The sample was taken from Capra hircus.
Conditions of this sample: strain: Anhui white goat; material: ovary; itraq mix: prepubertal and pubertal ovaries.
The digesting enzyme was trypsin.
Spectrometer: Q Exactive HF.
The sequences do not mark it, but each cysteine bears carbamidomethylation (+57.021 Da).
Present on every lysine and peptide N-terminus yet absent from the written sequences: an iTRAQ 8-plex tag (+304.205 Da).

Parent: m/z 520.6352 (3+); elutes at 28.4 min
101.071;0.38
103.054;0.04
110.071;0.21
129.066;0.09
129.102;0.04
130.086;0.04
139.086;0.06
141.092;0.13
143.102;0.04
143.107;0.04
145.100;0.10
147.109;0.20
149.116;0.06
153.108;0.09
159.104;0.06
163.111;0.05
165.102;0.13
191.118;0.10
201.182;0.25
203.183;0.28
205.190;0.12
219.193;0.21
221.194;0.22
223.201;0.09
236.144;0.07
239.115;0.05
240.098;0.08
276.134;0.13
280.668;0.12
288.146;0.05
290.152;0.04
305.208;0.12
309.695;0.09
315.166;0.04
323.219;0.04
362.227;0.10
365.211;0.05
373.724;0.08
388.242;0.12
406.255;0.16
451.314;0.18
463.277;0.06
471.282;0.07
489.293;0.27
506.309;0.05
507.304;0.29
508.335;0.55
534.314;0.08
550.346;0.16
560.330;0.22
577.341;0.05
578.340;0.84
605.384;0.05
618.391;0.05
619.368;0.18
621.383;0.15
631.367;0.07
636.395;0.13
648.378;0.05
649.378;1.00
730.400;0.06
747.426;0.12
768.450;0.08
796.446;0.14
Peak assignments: y1 at 451.314; y2 at 508.335; y3 at 636.395; b1 at 406.255; b2 at 507.304; b3 at 578.340; b4 at 649.378; b5 at 796.446; y3-17 at 619.368; y4-17 at 747.426; b2-18 at 489.293; b3-18 at 560.330; b4-18 at 631.367; a3 at 550.346; a4 at 621.383; a5 at 768.450; internal FQ at 276.134; Imm-Q at 101.071; tag ion at 305.208
Assignment: TTAAFQQGK
Confidence: 99%
Other candidates: none close
PTMs: only the fixed ones
Elemental formula: C55[13C]14H114N18[15N]2O20
Calculated mass: 1558.8929 Da
Matched intensity: 56%
Bonds covered: 8 of 8
Measured neutral mass: 1558.884 Da
Order not shown by the fragments: none